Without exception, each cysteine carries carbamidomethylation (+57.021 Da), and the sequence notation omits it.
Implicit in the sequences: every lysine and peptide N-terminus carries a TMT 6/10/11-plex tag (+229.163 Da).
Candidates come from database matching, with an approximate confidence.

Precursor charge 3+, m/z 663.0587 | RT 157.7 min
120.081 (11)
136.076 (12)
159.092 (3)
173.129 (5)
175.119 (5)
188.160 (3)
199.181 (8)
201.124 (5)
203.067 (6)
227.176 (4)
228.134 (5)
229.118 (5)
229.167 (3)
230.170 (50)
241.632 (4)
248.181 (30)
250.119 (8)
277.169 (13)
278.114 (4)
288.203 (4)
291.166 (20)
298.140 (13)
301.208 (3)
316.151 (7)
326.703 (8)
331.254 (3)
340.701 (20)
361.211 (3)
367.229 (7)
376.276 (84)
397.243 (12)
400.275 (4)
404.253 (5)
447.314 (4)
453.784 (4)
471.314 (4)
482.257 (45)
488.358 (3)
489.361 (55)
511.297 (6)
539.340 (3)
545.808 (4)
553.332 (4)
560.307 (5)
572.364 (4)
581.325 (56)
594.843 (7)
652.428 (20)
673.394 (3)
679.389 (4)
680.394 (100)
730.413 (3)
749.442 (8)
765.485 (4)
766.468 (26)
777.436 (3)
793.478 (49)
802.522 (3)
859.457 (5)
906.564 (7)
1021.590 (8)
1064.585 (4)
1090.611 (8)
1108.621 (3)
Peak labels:
136.076,imm. Y
173.129,internal-SL-CO
199.181,internal-IL-CO
201.124,internal-SL
203.067,internal-DS
227.176,internal-IL
228.134,internal-LN
229.118,internal-LD
230.170,whole tag
241.632,b2²⁺
250.119,internal-NY-CO
278.114,internal-NY
291.166,b3²⁺
298.140,internal-LDS-H2O
316.151,internal-LDS
340.701,b4²⁺
367.229,b1
376.276,y1
397.243,b5²⁺
453.784,b6²⁺
482.257,b2
489.361,y2
511.297,b7²⁺
545.808,b8-H2O²⁺
553.332,a3
581.325,b3
652.428,y3
680.394,b4
749.442,y4-NH3
765.485,a5
766.468,y4
793.478,b5
906.564,b6
1021.590,b7
1064.585,y7-NH3
1090.611,b8-H2O
1108.621,b8
Top hit: HDVVILDSLNYIK
Match probability: 99%
Other candidates: -
Elemental formula: C86[13C]8H153N19[15N]2O25; Error: -0.6 ppm; Share of listed intensity explained: 82%; Backbone bonds with an ion: 12 of 12; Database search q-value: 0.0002; Source protein: Protein KTI12 homolog (KTI12, Q96EK9); Position in protein: 73-85; Neutral mass: 1986.154 Da; Residues whose order the peaks leave open: none

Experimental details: Sampled organism(s): Homo sapiens. The sample: material: lung tissue; clinical group: never-smoker lung adenocarcinoma without EGFR or ALK alteration; extract: tryptic peptides, high-pH reversed-phase fraction, global proteome; fraction: 4. For digestion, trypsin was used. Data were collected with HCD fragmentation on Q Exactive.